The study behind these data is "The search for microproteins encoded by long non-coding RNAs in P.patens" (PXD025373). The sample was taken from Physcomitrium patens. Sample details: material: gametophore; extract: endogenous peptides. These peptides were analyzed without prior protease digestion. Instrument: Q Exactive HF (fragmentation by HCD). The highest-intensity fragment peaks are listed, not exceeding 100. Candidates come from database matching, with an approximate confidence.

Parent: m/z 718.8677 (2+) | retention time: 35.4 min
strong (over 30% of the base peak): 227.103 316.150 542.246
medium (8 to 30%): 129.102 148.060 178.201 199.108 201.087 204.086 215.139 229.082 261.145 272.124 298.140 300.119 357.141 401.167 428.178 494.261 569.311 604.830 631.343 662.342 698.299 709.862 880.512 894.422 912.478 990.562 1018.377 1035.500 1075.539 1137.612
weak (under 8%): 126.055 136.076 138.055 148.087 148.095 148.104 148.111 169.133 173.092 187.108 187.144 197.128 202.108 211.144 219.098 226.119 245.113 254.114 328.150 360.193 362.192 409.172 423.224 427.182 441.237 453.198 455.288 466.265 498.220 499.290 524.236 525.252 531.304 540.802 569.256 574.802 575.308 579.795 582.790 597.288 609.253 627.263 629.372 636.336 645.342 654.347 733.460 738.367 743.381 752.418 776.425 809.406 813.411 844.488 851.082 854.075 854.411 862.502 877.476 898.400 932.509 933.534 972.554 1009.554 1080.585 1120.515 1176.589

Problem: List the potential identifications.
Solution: [+42.0106]-ADAGAEKKVYTLE
How sure: firm

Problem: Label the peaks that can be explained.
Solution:
| m/z | ion |
|---|---|
| 357.141 | b4 |
| 604.830 | y11^2 |
| 300.119 | b3 |
| 201.087 | a2 |
| 229.082 | b2 |
| 272.124 | a3 |
| 709.862 | precursor-H2O^2 |
| 261.145 | y2 |
| 1075.539 | b10 |
| 912.478 | b9 |
| 428.178 | b5 |
| 880.512 | y7 |
| 1137.612 | y10 |
| 569.311 | y10^2 |
| 662.342 | y12^2 |
| 148.060 | y1 |
| 636.336 | b12-H2O^2 |
| 1176.589 | b11 |
| 645.342 | b12^2 |
| 136.076 | imm. Y |
| 813.411 | b8 |
| 862.502 | y7-H2O |
| 1009.554 | y8 |
| 752.418 | y6 |
| 525.252 | y4 |
| 362.192 | y3 |
| 579.795 | b11-H2O^2 |
| 1080.585 | y9 |
| 540.802 | y9^2 |
Looks chimeric with: EAAEPEAPVPEPEA, 2+, precursor 718.33. Ions: y2 219.098, y3 316.150, b4 401.167, b5 498.220, y5 542.246, b6 627.263, b7 698.299, y7 738.367, y8 809.406, b9 894.422, y10 1035.500, b11 1120.515